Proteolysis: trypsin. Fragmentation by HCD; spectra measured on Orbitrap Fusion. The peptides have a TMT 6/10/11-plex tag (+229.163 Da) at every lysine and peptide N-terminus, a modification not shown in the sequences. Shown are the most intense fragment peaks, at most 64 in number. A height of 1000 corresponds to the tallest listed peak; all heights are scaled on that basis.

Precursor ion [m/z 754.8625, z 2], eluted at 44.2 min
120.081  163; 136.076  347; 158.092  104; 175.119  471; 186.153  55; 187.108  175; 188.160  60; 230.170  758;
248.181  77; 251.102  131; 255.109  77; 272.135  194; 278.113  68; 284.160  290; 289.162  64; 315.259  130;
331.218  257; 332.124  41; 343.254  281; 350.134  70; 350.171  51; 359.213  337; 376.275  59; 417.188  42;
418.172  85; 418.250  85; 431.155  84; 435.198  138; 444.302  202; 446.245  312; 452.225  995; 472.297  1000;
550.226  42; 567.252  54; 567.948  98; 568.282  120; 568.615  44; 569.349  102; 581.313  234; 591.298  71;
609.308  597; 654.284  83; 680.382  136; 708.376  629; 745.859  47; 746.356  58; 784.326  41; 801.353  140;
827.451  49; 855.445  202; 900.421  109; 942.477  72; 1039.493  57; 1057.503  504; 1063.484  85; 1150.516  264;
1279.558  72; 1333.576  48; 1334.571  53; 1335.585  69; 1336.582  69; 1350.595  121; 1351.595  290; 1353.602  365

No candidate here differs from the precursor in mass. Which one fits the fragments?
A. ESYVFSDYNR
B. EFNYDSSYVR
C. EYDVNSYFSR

A
Matched b and y ions: 16 for A, 3 for B and 3 for C.

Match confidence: near certain, 99%
Explained peaks: [(120.081, "imm. F"), (136.076, "imm. Y"), (158.092, "y1-NH3"), (175.119, "y1"), (230.170, "intact tag"), (251.102, "internal SY"), (272.135, "y2-NH3"), (278.113, "internal YN"), (289.162, "y2"), (331.218, "a1"), (332.124, "internal FSD-H2O"), (350.134, "internal FSD"), (350.171, "internal SYV"), (359.213, "b1"), (418.250, "a2"), (435.198, "y3-NH3"), (446.245, "b2"), (452.225, "y3"), (550.226, "y4-NH3"), (567.252, "y4"), (581.313, "a3"), (591.298, "b3-H2O"), (609.308, "b3"), (654.284, "y5"), (680.382, "a4"), (708.376, "b4"), (745.859, "precursor-H2O++"), (746.356, "precursor-NH3++"), (784.326, "y6-NH3"), (801.353, "y6"), (827.451, "a5"), (855.445, "b5"), (900.421, "y7"), (942.477, "b6"), (1039.493, "b7-H2O"), (1057.503, "b7"), (1063.484, "y8"), (1150.516, "y9")]